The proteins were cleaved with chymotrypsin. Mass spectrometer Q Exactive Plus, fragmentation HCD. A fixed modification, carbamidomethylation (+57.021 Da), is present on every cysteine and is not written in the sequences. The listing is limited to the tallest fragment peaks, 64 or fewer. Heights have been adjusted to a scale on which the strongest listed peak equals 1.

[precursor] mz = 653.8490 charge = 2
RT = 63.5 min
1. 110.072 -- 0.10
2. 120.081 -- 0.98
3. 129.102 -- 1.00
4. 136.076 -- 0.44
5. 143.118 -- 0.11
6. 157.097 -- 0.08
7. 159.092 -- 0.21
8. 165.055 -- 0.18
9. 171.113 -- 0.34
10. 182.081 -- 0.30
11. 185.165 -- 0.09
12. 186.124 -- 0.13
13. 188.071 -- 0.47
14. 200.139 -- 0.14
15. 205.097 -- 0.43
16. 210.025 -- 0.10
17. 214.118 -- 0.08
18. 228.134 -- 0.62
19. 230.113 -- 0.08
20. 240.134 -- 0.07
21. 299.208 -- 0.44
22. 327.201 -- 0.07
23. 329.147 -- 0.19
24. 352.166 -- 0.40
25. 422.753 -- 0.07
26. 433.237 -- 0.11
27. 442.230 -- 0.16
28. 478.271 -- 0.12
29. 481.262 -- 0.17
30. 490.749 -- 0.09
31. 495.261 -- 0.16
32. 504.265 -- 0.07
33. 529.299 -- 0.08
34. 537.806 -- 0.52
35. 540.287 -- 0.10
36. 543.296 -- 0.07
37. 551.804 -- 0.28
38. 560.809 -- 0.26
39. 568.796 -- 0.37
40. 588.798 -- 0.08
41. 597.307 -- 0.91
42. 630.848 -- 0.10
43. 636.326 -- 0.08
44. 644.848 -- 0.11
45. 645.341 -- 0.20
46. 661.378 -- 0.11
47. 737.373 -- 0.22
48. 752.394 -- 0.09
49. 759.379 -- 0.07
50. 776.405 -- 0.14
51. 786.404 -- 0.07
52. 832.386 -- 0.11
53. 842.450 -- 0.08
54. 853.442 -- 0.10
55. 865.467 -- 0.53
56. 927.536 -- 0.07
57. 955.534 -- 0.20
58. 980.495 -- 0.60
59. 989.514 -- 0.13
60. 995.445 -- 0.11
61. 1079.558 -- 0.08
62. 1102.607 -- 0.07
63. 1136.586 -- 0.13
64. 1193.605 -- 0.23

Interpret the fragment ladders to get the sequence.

At charge 2+, a precursor m/z of 653.8490 gives a neutral mass of 1305.683 Da.

y series read C-terminus first; origin at water plus a proton (19.018):
y1 205.097: +186.079 = W
y2 352.166: +147.069 = F
y? 737.373: +385.207 = an open gap
y? 865.467: +128.094 = K
y? 980.495: +115.028 = D
y? 1079.558: +99.063 = V
y? 1136.586: +57.028 = G
y? 1193.605: +57.019 = G
Taking the last y ion from MH+ leaves 113.09 = L/I

The b ions, taken from the N-terminus, build up from a proton (1.007):
b2 171.113: +170.106 = a gap (could be A + V, or G + L/I, in either order)
b3 228.134: +57.021 = G
b4 327.201: +99.067 = V
b5 442.230: +115.029 = D
b? 955.534: +513.304 = an open gap
b? 1102.607: +147.073 = F
MH+ less water exceeds the last b ion by 186.07, corresponding to W

Together the steps give LGGVDK<gap 385.207>FW, with each open stretch written as its mass. L = Leu or Ile.

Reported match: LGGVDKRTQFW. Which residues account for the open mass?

385.207 = RTQ (calculated 385.207)
Total: 1305.683 Da calculated, 1305.683 Da from the precursor.

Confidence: very strong
Peak assignments:
  120.081 imm. F
  129.102 int. GV-CO
  143.118 a2
  157.097 int. GV
  159.092 imm. W
  171.113 b2
  200.139 a3
  205.097 y1
  214.118 int. GGV
  228.134 b3
  230.113 int. TQ
  299.208 a4
  327.201 b4
  329.147 int. GGVD
  352.166 y2
  433.237 y6^2
  442.230 b5
  478.271 b9^2
  490.749 y7^2
  540.287 y8^2
  543.296 b10-NH3^2
  551.804 b10^2
  568.796 y9^2
  588.798 y10-NH3^2
  597.307 y10^2
  644.848 precursor-H2O^2
  645.341 precursor-NH3^2
  737.373 y5
  865.467 y6
  927.536 a9
  955.534 b9
  980.495 y7
  1079.558 y8
  1102.607 b10
  1136.586 y9
  1193.605 y10
Probable co-eluting peptide: KFNPETDYLTGTDGKKF (3+), giving y7 752.394, b7 832.386, y8 853.442, b8 995.445